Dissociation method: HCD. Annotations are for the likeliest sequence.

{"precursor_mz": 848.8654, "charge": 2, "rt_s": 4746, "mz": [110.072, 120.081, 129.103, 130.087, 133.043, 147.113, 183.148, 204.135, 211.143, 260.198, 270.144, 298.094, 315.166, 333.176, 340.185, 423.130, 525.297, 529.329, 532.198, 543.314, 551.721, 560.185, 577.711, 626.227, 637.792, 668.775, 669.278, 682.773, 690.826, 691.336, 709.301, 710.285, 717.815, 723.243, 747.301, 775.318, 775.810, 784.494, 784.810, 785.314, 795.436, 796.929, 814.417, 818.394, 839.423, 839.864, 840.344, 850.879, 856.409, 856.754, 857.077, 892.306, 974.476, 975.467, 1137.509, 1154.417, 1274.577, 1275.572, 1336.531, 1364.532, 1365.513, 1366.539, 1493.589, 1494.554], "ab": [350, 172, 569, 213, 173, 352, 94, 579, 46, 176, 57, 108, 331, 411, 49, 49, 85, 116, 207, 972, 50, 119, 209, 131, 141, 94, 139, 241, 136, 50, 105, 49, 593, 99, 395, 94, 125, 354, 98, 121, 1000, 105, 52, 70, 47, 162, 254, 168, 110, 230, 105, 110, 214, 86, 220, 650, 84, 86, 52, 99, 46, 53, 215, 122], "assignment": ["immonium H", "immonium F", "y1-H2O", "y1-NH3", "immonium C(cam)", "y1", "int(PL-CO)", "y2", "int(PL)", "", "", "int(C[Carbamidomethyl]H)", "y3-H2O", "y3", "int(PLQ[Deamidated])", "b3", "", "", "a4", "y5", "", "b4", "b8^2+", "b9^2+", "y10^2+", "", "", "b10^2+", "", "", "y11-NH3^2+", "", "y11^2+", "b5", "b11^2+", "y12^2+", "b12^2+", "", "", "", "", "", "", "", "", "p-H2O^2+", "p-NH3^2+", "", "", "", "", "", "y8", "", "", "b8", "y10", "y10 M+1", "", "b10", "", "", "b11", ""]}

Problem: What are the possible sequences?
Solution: FDC[Carbamidomethyl]HYC[Carbamidomethyl]RDPLQ[Deamidated]GK
Probability: 99%

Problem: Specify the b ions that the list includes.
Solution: b3, b4, b5, b8, b9, b10, b11 and b12.

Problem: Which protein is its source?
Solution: Four and a half LIM domains protein 1 (FHL1, Q13642), residues 5 to 17.

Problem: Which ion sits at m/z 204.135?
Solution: m/z 204.135 represents y2, namely the last 2 residues (GK), charge 1+.

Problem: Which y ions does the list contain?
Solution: y1, y2, y3, y5, y8, y10, y11 and y12.